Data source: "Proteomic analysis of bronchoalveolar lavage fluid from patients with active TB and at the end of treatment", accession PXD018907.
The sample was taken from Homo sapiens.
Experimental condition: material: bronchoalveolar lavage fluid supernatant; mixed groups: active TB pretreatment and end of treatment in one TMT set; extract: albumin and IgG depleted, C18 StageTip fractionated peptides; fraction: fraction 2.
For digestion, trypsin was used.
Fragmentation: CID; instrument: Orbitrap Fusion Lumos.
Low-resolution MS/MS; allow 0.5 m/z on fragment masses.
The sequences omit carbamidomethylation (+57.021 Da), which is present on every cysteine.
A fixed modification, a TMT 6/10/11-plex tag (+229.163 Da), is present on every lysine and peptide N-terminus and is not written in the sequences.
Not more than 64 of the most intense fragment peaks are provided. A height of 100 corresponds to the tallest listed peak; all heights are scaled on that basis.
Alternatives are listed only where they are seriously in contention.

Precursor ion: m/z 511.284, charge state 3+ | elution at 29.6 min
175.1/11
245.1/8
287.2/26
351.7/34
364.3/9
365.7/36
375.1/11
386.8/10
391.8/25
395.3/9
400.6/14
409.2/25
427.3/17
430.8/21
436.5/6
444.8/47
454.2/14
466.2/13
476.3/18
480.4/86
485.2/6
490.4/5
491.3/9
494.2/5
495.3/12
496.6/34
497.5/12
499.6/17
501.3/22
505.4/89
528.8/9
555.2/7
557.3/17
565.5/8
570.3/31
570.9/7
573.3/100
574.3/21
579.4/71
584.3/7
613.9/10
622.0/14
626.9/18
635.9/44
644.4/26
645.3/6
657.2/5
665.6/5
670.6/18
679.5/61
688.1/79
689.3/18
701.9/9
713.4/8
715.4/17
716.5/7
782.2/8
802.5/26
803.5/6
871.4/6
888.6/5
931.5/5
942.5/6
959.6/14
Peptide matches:
  RSQESAAPTLSR	high, 99%
PTMs: only the fixed ones | Bonds covered: 9 of 11 | Protein match: Mucin-5AC (MUC5AC, P98088) | Neutral mass: 1530.830 Da
Peak assignments: y(1)+ at 175.1 | y(3)+ at 375.1 | y(4)+ at 476.3 | y(5)+ at 573.3 | y(5)++ at 287.2 | y(6)+ at 644.4 | y(7)+ at 715.4 | y(8)+ at 802.5 | y(9)+ at 931.5 | y(9)++ at 466.2 | b(4)++ at 365.7 | b(5)++ at 409.2 | b(6)+ at 888.6 | b(6)++ at 444.8 | b(7)+ at 959.6 | b(7)++ at 480.4 | b(8)++ at 528.8 | b(9)++ at 579.4 | b(10)++ at 635.9 | b(11)++ at 679.5 | y(2)-NH3+ at 245.1 | y(5)-H2O+ at 555.2 | b(3)-NH3+ at 584.3 | b(4)-NH3+ at 713.4 | b(6)-NH3+ at 871.4 | b(7)-NH3+ at 942.5 | b(10)-H2O++ at 626.9 | parent-H2O+++ at 505.4 | y(5)+ M+1 at 574.3 | y(6)+ M+1 at 645.3 | y(7)+ M+1 at 716.5 | y(8)+ M+1 at 803.5